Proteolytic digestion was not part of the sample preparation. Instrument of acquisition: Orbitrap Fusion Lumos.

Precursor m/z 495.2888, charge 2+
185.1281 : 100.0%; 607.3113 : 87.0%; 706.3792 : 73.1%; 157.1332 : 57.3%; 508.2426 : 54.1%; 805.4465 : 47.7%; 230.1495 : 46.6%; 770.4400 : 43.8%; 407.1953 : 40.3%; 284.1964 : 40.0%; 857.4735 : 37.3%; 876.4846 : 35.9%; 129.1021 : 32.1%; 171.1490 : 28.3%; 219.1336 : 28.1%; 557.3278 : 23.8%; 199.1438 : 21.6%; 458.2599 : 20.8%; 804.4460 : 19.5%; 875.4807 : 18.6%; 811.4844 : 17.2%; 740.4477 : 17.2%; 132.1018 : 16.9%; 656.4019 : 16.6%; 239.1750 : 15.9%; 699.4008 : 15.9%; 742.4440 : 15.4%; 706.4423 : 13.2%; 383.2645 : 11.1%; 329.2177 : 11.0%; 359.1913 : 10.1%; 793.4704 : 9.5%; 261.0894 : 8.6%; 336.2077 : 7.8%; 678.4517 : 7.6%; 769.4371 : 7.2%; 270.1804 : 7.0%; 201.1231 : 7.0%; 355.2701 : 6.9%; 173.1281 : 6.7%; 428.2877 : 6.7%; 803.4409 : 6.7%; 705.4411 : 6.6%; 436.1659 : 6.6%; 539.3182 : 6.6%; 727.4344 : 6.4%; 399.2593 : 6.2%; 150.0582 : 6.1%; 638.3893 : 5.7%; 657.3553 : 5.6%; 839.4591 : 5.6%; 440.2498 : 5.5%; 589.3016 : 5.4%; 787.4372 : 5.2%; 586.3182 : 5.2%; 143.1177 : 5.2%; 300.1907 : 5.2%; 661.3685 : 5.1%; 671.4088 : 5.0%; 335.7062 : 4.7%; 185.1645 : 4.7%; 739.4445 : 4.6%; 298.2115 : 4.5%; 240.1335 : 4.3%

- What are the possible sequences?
  LAVVVTKEM (very high)

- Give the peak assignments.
  150.0582 (y1) | 407.1953 (y3) | 508.2426 (y4) | 607.3113 (y5) | 706.3792 (y6) | 805.4465 (y7) | 876.4846 (y8) | 185.1281 (b2) | 284.1964 (b3) | 383.2645 (b4) | 261.0894 (y2-H2O) | 589.3016 (y5-H2O) | 787.4372 (y7-H2O) | 157.1332 (a2) | 355.2701 (a4) | 171.1490 (int(VV-CO)) | 173.1281 (int(VT-CO)) | 199.1438 (int(VV)) | 201.1231 (int(VT)) | 230.1495 (int(TK)) | 270.1804 (int(AVV)) | 298.2115 (int(VVV)) | 300.1907 (int(VVT)) | 329.2177 (int(VTK)) | 359.1913 (int(TKE)) | 399.2593 (int(VVVT)) | 428.2877 (int(VVTK)) | 458.2599 (int(VTKE))

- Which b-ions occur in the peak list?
  b2, b3 and b4.